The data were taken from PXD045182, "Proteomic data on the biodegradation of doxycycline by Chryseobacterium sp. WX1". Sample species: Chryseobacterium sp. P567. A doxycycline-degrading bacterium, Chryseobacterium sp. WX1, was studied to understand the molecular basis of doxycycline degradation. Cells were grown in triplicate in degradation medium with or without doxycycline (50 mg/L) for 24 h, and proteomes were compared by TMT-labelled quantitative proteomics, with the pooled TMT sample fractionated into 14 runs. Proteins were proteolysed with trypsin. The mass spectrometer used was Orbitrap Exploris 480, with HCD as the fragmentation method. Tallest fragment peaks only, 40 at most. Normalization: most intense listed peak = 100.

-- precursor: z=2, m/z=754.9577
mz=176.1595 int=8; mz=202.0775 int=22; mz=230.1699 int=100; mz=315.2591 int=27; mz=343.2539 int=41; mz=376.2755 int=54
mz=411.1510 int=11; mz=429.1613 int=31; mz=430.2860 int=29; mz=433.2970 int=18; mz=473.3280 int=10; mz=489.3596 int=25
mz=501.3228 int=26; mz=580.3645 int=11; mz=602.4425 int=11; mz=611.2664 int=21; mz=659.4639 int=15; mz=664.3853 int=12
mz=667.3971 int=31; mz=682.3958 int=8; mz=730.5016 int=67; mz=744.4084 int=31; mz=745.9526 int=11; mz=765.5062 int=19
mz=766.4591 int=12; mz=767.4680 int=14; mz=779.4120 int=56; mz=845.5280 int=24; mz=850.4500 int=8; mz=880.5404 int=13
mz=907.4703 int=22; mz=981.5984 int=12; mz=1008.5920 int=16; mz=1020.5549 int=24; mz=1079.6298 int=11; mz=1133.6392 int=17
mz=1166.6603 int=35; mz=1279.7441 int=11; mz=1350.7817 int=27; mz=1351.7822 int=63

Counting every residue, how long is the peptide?
Its length is 9 residues.

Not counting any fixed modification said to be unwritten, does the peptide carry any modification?
Yes. What should be reported: a TMT 6/10/11-plex tag on the N-terminus and a TMT 6/10/11-plex tag on K9.

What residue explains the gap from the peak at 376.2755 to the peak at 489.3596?
They sit 113.0841 apart, and that matches leucine or isoleucine (L/I) (residue mass 113.0841).

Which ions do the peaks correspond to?
y1 at 376.2755 | y2 at 489.3596 | y3 at 602.4425 | y4 at 765.5062 | y5 at 880.5404 | y6 at 1008.5920 | y7 at 1079.6298 | y8 at 1166.6603 | b1 at 343.2539 | b2 at 430.2860 | b3 at 501.3228 | b5 at 744.4084 | b6 at 907.4703 | b7 at 1020.5549 | b8 at 1133.6392 | a1 at 315.2591 | a3 at 473.3280 | precursor-H2O^2 at 745.9526 | tag ion at 230.1699

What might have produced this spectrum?
[+229.1629]-ISAQDYLLK[+229.1629]
Certainty: secure
Other contenders: none

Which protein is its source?
GNAT family N-acetyltransferase (EG352_14440, A0AAD1DVX2, Chryseobacterium indologenes), residues 114 to 122 (other genes whose proteins hold it: 4).

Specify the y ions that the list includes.
y1, y2, y3, y4, y5, y6, y7 and y8.